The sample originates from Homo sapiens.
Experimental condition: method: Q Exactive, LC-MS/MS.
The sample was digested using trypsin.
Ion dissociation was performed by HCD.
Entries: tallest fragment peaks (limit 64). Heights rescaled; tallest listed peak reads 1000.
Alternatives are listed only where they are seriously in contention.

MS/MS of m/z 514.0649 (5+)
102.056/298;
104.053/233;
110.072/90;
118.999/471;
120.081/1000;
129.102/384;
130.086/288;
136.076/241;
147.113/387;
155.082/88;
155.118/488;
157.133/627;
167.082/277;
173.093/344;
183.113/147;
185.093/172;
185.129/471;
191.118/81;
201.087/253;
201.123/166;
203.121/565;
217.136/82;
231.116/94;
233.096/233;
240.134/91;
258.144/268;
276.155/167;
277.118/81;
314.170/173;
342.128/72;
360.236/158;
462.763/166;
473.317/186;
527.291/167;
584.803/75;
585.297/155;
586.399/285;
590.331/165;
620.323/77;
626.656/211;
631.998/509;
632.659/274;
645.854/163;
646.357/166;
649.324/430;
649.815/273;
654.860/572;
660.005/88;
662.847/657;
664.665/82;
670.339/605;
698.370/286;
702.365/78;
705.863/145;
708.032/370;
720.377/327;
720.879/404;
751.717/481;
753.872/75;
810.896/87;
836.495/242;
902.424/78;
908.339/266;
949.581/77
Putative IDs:
#1 LAEMLDQRQAIEDELREHIEK	99%
PTMs: none
Calculated mass: 2565.2857 Da
Precursor error: +0.9 ppm
Protein match: E3 ubiquitin-protein ligase BRE1A (RNF20, Q5VTR2)
Protein positions: 58-78
Residues whose order the peaks leave open: L1-A2, Q7-A10, L15-I19
Peak identities:
102.056/298 [Imm-E];
104.053/233 [Imm-M];
110.072/90 [Imm-H];
118.999/471 [unassigned];
120.081/1000 [unassigned];
129.102/384 [y1-H2O];
130.086/288 [y1-NH3];
136.076/241 [unassigned];
147.113/387 [y1];
155.082/88 [unassigned];
155.118/488 [unassigned];
157.133/627 [a2];
167.082/277 [unassigned];
173.093/344 [unassigned];
183.113/147 [unassigned];
185.093/172 [unassigned];
185.129/471 [b2];
191.118/81 [unassigned];
201.087/253 [unassigned];
201.123/166 [unassigned];
203.121/565 [unassigned];
217.136/82 [unassigned];
231.116/94 [unassigned];
233.096/233 [unassigned];
240.134/91 [unassigned];
258.144/268 [y2-H2O];
276.155/167 [y2];
277.118/81 [unassigned];
314.170/173 [b3];
342.128/72 [unassigned];
360.236/158 [unassigned];
462.763/166 [y7^2+];
473.317/186 [unassigned];
527.291/167 [y8^2+];
584.803/75 [y9^2+];
585.297/155 [unassigned];
586.399/285 [unassigned];
590.331/165 [unassigned];
620.323/77 [unassigned];
626.656/211 [unassigned];
631.998/509 [y15^3+];
632.659/274 [unassigned];
645.854/163 [unassigned];
646.357/166 [unassigned];
649.324/430 [y10^2+];
649.815/273 [unassigned];
654.860/572 [unassigned];
660.005/88 [unassigned];
662.847/657 [unassigned];
664.665/82 [unassigned];
670.339/605 [y16^3+];
698.370/286 [unassigned];
702.365/78 [unassigned];
705.863/145 [y11^2+];
708.032/370 [y17^3+];
720.377/327 [unassigned];
720.879/404 [unassigned];
751.717/481 [y18^3+];
753.872/75 [unassigned];
810.896/87 [unassigned];
836.495/242 [unassigned];
902.424/78 [unassigned];
908.339/266 [unassigned];
949.581/77 [unassigned]